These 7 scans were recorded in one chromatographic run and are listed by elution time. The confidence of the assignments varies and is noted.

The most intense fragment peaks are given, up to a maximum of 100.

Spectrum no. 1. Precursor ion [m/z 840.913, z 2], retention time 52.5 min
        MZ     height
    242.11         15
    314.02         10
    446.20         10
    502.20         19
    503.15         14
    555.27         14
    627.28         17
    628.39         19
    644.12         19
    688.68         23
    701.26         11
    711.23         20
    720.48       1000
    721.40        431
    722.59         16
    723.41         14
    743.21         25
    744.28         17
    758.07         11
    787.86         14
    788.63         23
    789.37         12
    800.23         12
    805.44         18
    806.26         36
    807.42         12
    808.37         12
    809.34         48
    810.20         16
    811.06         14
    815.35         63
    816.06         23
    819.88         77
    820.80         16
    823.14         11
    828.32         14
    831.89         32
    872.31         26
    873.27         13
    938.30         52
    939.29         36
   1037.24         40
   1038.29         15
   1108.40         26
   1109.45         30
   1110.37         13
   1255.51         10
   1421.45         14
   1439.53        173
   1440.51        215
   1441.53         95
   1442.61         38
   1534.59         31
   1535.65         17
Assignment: (cam)-IAPSFAVESM(ox)EDALK
Match probability: 70%
Other candidates: none found
Peak labels: y13^2 (720.48); b7 (743.21); y7 (809.34); y7+i (810.20); p-H2O^2 (831.89); b8 (872.31); b8+i (873.27); y8 (938.30); y8+i (939.29); y9 (1037.24); y9+i (1038.29); y10 (1108.40); y13 (1439.53); b14 (1534.59); b14+i (1535.65)

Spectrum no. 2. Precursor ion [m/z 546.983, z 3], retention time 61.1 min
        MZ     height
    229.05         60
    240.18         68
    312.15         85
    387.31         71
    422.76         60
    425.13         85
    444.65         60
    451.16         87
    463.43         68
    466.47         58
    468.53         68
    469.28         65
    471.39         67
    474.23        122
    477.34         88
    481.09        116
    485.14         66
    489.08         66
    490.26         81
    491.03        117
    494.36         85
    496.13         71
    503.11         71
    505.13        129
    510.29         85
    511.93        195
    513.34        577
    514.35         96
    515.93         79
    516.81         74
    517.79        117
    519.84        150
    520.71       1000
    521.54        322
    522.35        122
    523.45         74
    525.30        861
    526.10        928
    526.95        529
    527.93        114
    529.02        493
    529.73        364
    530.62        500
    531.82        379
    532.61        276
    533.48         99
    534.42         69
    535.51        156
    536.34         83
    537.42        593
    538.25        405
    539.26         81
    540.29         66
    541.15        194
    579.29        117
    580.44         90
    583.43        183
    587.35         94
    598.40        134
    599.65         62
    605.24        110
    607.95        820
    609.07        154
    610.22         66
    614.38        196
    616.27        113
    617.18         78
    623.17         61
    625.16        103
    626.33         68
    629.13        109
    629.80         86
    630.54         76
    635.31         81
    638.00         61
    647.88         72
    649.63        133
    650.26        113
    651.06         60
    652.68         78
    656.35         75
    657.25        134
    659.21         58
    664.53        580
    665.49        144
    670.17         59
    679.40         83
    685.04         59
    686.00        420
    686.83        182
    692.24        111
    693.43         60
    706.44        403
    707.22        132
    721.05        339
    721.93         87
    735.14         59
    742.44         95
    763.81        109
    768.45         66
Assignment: TPILLGSLAH(cam)QIYR
Match probability: 85%
Other candidates: none found
PTMs: carbamidomethylation on H10
Molecular formula: C75H123N21O20
Peak labels: b3 (312.15); y3 (451.16); y13^3 (513.34); b10^2 (530.62); p-H2O^3 (541.15); y4 (579.29); y10^2 (607.95); y11^2 (664.53); y12^2 (721.05)

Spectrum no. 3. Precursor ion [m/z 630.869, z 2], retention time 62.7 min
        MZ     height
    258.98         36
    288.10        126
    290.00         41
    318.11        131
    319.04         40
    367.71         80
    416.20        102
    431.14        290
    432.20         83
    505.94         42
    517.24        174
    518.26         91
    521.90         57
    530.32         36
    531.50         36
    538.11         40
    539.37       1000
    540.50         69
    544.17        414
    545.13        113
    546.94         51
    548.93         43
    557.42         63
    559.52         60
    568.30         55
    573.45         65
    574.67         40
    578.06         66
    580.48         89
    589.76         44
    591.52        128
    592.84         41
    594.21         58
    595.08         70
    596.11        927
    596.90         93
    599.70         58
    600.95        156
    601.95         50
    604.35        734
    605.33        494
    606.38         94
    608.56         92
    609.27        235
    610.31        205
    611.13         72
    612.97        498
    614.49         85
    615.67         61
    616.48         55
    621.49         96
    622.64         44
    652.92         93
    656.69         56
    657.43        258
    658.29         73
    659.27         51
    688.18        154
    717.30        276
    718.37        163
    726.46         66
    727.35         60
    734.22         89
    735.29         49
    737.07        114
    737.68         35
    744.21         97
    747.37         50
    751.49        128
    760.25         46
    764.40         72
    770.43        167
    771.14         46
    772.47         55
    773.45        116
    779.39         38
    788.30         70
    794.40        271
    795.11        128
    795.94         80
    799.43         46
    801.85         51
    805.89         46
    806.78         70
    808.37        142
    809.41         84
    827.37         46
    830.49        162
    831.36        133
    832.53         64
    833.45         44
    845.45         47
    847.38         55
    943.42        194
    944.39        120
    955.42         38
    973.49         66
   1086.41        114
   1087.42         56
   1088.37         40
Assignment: (cam)-PYLLISTQIR
Match probability: 75%
Other candidates: none found
Peak labels: y2 (288.10); a2 (290.00); b2 (318.11); y3 (416.20); b3 (431.14); b3+i (432.20); y4 (517.24); b4 (544.17); b4+i (545.13); y5 (604.35); b5 (657.43); b5+i (658.29); y6 (717.30); y6+i (718.37); b6-H2O (726.46); b6 (744.21); b7-H2O (827.37); y7 (830.49); b7 (845.45); y8 (943.42); y8+i (944.39); b8-H2O (955.42); b8 (973.49); b9 (1086.41); b9+i (1087.42)

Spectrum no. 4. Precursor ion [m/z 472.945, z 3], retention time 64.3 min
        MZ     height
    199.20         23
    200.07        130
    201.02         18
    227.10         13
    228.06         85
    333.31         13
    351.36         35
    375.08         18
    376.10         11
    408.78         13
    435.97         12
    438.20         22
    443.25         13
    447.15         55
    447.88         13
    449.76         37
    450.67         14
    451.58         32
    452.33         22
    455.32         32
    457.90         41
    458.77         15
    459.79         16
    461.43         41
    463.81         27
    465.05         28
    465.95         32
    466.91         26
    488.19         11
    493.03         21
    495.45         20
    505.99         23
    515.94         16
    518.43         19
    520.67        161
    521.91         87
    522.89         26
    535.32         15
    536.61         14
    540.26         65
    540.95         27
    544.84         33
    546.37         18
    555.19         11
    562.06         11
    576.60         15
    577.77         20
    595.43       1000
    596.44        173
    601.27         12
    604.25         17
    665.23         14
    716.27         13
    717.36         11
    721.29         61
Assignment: (cam)-GLFIIDDKGILR
Match probability: 70%
Other candidates: none found
Peak labels: a2 (200.07); b2 (228.06); y6^2 (351.36); y10^2 (595.43)

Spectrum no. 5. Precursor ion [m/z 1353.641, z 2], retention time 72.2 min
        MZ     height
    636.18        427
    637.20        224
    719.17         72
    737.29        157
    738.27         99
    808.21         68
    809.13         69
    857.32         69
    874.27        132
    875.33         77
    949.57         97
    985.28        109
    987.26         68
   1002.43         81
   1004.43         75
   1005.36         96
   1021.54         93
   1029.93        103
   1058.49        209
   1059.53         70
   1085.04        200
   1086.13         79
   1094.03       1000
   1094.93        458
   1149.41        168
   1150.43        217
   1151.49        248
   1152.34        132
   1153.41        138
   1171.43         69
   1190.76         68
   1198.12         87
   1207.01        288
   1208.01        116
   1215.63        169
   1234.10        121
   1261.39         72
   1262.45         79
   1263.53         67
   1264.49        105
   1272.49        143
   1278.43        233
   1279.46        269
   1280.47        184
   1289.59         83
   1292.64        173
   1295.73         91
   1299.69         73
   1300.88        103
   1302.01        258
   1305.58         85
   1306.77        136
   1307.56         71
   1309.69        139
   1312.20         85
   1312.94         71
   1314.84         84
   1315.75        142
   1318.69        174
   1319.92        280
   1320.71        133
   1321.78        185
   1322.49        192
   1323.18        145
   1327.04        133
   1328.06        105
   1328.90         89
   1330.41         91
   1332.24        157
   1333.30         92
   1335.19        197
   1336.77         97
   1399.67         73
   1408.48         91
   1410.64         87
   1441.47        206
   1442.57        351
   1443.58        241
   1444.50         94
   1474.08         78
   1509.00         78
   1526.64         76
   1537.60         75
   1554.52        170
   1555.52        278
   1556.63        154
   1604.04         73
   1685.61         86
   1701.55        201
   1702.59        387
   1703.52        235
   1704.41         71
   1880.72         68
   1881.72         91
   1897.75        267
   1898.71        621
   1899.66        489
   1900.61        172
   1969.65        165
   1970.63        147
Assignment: YLQDAGC(cam)PVFLYEFQ(deam)HTPSSFAK
Match probability: 90%
Other candidates: none found
PTMs: carbamidomethylation on C7 and deamidation on Q15
Molecular formula: C126H176N28O37S
Peak labels: y6 (636.18); y6+i (637.20); y7-H2O (719.17); y7 (737.29); b7 (808.21); y8-NH3 (857.32); y8 (874.27); y8+i (875.33); y9-H2O or b16^2 (985.28); b9-NH3 (987.26); b9 (1004.43); y17^2 (1029.93); y18^2 (1058.49); y19^2 (1094.03); y10 (1150.43); b10 or y20^2 (1151.49); b20^2 (1171.43); y21^2 (1215.63); y11-H2O (1261.39); y11-NH3 (1262.45); y11-NH3+i (1263.53); b11 (1264.49); y11 (1279.46); y11+i (1280.47); a12 (1399.67); y12 (1442.57); y12+i (1443.58); y13-H2O (1537.60); y13 (1555.52); b14-H2O or y14-NH3 (1685.61); y14 (1702.59); y16-H2O (1880.72); y16-NH3 (1881.72); y16 (1898.71); y16+i (1899.66); b16 (1969.65); b16+i (1970.63)

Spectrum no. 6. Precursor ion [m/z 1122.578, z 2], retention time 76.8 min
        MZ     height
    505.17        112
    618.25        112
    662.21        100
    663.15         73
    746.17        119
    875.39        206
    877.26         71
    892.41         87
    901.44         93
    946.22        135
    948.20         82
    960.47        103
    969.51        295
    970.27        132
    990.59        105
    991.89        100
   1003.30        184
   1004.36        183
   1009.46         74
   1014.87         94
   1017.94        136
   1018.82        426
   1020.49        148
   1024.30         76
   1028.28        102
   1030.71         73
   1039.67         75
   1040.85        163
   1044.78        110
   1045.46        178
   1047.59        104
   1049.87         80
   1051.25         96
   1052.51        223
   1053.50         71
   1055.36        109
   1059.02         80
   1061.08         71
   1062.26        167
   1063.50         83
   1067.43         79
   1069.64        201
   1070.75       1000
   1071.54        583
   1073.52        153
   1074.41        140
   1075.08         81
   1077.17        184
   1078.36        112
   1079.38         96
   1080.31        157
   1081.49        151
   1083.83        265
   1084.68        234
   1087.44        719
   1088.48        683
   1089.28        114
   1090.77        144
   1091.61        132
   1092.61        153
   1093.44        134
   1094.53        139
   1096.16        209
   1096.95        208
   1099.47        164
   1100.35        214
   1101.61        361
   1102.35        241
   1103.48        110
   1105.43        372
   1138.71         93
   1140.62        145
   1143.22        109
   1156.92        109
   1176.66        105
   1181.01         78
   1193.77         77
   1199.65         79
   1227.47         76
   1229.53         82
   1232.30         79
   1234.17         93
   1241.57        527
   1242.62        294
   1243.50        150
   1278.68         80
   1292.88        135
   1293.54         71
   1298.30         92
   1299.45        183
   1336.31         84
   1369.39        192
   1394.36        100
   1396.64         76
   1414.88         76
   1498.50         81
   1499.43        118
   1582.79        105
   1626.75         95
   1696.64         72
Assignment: (cam)-ASAFALQEQPVVNAVIDDATK
Match probability: 75%
Other candidates: none found
Peak labels: b5 (505.17); b6 (618.25); y6 (662.21); b7 (746.17); b8 (875.39); y9 (946.22); b9 (1003.30); y19^2 (1014.87); y10 (1045.46); b10 (1100.35); b11 (1199.65); y12 (1241.57); y12+i (1242.62); y14 (1498.50); b15 (1582.79); y15 (1626.75)

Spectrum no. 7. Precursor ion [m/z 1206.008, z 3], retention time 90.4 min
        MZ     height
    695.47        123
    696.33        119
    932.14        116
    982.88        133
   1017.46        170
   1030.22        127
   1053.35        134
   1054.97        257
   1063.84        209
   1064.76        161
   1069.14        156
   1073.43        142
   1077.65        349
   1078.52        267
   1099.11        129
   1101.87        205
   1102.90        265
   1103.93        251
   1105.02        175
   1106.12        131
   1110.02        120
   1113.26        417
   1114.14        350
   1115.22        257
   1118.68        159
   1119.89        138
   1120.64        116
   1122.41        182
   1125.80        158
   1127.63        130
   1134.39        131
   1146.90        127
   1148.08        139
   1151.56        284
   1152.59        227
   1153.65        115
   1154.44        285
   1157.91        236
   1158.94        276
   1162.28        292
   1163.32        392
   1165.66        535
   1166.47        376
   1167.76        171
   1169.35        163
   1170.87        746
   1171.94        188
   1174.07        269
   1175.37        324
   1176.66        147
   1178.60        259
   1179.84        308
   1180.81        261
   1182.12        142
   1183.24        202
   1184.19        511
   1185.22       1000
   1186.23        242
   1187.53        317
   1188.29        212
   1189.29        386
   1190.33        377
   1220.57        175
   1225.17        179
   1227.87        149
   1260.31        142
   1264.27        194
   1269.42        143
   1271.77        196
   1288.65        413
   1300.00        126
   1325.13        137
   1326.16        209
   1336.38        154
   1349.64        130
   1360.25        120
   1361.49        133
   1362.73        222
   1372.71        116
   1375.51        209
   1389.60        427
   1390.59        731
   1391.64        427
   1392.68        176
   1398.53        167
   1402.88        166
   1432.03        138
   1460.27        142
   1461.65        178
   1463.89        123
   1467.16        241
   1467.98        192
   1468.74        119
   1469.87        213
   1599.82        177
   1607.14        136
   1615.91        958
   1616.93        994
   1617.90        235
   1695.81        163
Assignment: LTAVPLSALVDEPVHIQVTGLAPFQVVC(cam)LQASLK selected as M+2
Match probability: 35%
Other candidates: none found
Peak labels: y9 (1017.46); b21^2 or y30^3 (1077.65); b22^2 (1113.26); y10-H2O (1127.63); b13-H2O (1288.65); y24^2 (1325.13); y12 (1389.60); b27^2 (1398.53)

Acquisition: Recorded for this sample: material: liver. The protease here was trypsin. Ions fragmented via CID. Expect fragment mass errors of up to 0.5 m/z.